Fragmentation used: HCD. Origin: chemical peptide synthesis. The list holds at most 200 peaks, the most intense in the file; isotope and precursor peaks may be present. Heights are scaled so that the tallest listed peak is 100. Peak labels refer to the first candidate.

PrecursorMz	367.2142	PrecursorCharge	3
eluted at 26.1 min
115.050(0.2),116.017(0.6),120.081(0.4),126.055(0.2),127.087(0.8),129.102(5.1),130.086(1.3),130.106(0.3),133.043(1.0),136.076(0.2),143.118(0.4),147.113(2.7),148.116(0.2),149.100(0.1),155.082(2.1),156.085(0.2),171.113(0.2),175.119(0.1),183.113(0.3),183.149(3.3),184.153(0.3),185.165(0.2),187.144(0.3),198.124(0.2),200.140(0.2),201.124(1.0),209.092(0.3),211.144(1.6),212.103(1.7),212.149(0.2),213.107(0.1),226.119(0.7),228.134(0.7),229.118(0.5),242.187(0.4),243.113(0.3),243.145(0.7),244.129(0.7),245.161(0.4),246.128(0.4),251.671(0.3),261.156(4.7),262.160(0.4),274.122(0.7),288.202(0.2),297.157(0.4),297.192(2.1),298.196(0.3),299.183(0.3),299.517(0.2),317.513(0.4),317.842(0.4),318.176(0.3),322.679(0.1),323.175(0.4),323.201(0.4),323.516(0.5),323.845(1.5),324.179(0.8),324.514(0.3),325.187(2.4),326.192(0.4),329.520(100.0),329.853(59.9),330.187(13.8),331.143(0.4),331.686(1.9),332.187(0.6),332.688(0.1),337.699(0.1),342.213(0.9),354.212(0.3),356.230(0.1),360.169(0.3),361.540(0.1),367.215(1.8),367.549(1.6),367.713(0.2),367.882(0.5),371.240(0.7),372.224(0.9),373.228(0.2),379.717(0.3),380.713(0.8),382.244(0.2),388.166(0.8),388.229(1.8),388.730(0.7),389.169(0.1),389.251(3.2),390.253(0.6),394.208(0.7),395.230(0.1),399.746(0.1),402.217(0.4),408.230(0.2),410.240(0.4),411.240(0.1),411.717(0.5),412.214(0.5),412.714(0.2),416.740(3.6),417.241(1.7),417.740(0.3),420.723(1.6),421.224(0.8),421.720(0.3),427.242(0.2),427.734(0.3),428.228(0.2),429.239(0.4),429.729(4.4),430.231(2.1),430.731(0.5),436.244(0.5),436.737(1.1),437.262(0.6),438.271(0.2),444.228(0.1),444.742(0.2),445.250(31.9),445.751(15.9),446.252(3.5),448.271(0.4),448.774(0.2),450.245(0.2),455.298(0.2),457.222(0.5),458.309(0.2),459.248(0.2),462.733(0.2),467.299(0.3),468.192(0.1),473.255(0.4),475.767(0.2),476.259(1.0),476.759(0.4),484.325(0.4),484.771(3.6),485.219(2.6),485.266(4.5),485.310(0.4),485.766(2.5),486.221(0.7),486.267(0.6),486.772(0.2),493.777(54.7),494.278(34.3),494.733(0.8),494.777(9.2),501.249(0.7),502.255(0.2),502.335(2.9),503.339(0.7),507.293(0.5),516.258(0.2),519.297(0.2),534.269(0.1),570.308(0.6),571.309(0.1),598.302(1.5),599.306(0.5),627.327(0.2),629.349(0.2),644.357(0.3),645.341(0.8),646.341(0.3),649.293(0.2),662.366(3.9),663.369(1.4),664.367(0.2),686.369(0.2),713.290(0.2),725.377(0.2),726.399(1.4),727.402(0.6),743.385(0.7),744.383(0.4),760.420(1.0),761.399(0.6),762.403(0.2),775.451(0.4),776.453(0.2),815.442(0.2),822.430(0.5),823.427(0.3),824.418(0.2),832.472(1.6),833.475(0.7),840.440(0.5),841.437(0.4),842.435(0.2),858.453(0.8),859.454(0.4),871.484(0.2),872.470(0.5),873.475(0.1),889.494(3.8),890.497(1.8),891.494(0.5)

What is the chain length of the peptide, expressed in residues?
Its length is 10 residues.

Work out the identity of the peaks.
y1 (147.113), y2 (261.156), y3 (389.251), y4 (502.335), y4^2 (251.671), y5 (662.366), y5^2 (331.686), y6 (775.451), y6^2 (388.229), y7 (832.472), y7^2 (416.740), y8 (889.494), y8^2 (445.250), y9^2 (493.777), y9^3 (329.520), b2 (211.144), b4 (325.187), b5 (438.271), b6 (598.302), y1-H2O (129.102), y1-NH3 (130.086), y2-H2O (243.145), y2-NH3 (244.129), y3-H2O (371.240), y3-NH3 (372.224), y4-H2O (484.325), y4-NH3 (485.310), y5-NH3 (645.341), y5-NH3^2 (323.175), y6-NH3^2 (379.717), y7-NH3 (815.442), y7-NH3^2 (408.230), y8-NH3 (872.470), y8-NH3^2 (436.737), y9-NH3^2 (485.266), a2 (183.149), a4 (297.192), a6 (570.308), precursor-NH3^3 (361.540), precursor^3 (367.215), int(GG) (115.050), int(PG-CO) (127.087), int(GL-CO) (143.118), int(PG) (155.082), int(GL) (171.113), int(PGG) (212.103), int(GGL) (228.134), int(IK) (242.187), int(LC(cam)-CO) (246.128), int(LC(cam)) (274.122), int(GLC(cam)) (331.143), int(IKN) (356.230), int(GGLC(cam)) (388.166), int(C(cam)IK) (402.217), int(GLC(cam)I) (444.228), int(PGGLC(cam)) (485.219), int(C(cam)IKN) (516.258), C(cam) immonium (133.043), y1-H2O 13C (130.106), y1 13C (148.116), int(PG) 13C (156.085), a2 13C (184.153), b2 13C (212.149), int(PGG) 13C (213.107), y2 13C (262.160), a4 13C (298.196), b4 13C (326.192), y9^3 13C (329.853), y9^3 13C2 (330.187), y5^2 13C (332.187), y5^2 13C2 (332.688), precursor^3 13C (367.549), precursor^3 13C2 (367.882), y3-NH3 13C (373.228), y6^2 13C (388.730), int(GGLC(cam)) 13C (389.169), y3 13C (390.253), y7^2 13C (417.241), y7^2 13C2 (417.740), y8^2 13C (445.751), y8^2 13C2 (446.252), y9-NH3^2 13C (485.766), y9-NH3^2 13C2 (486.267), y9-NH3^2 13C3 (486.772), y9^2 13C (494.278), y9^2 13C2 (494.777), y4 13C (503.339), a6 13C (571.309), b6 13C (599.306), y5-NH3 13C (646.341), y5 13C (663.369), y5 13C2 (664.367), y6 13C (776.453), y7 13C (833.475), y8-NH3 13C (873.475), y8 13C (890.497), y8 13C2 (891.494)

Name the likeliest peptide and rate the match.
LPGGLC(cam)IKNK (confident, 99%)